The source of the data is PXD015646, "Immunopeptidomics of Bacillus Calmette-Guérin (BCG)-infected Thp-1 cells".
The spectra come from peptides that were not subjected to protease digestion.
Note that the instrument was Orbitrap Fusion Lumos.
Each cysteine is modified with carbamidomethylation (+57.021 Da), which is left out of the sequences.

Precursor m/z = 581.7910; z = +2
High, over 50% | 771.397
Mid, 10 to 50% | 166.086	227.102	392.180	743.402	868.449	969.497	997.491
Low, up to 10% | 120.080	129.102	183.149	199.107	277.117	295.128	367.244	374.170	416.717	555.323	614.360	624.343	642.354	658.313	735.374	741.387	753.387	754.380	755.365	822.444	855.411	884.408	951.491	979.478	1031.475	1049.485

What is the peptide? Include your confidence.
  LPRTSSEPEF, 0.99

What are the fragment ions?
- y1, 166.086
- y2, 295.128
- y3, 392.180
- y9, 1049.485
- b3, 367.244
- b5, 555.323
- b6, 642.354
- b7, 771.397
- b8, 868.449
- b9, 997.491
- y2-18, 277.117
- y3-18, 374.170
- y9-18, 1031.475
- b6-18, 624.343
- b7-18, 753.387
- b9-18, 979.478
- a2, 183.149
- a6, 614.360
- a7, 743.402
- a9, 969.497
- int(EP-28), 199.107
- int(EP), 227.102
- int(PRTSSE), 658.313
- immonium F, 120.080

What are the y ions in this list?
y1, y2, y3 and y9.

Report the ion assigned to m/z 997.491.
It is b9 at m/z 997.491: the first 9 residues (LPRTSSEPE), charge 1+.

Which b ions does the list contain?
b3, b5, b6, b7, b8 and b9.